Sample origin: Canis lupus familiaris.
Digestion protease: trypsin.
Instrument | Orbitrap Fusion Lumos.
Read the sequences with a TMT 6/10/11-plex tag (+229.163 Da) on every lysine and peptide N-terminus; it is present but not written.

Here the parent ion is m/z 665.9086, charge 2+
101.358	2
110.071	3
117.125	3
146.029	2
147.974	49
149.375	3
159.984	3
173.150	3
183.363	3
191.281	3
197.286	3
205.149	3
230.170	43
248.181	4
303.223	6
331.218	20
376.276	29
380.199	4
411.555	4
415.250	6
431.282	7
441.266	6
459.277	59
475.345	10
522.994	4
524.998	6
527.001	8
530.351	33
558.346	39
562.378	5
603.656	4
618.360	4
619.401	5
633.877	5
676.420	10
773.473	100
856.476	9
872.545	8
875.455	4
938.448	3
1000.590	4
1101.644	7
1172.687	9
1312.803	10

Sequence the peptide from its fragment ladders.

Precursor (2+) at m/z 665.9086: neutral mass 1329.803 Da.

y-ion series, C-terminus onward, starting at 19.018 (water plus a proton):
y1 376.276: +357.258 = K(+229.16)
y2 475.345: +99.069 = V
y3 562.378: +87.033 = S
y4 619.401: +57.023 = G
y5 676.420: +57.019 = G
y6 773.473: +97.053 = P
y7 872.545: +99.072 = V
Gap between the last y ion and the whole peptide (MH+): 458.26 = possibly Q + T, after taking off the terminal +229.16 (order not shown)

The b series goes from the N-terminus, and its starting value is a proton (1.007):
b1 331.218: +330.211 = T with the terminal +229.16
b2 459.277: +128.059 = Q
b3 558.346: +99.069 = V
b? 856.476: +298.130 = an unassigned stretch
What remains between the final b ion and the whole peptide (MH+, less water)? 456.32 = possibly K(+229.16) + V (order not shown)

This spectrum was matched to TQVPGGSVK, which has a computed mass of 1329.802 Da.

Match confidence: 99%
What each peak is: 230.17 intact tag | 303.22 a1 | 331.22 b1 | 376.28 y1 | 431.28 a2 | 441.27 b2-H2O | 459.28 b2 | 475.35 y2 | 530.35 a3 | 558.35 b3 | 562.38 y3 | 619.40 y4 | 676.42 y5 | 773.47 y6 | 856.48 b7 | 872.55 y7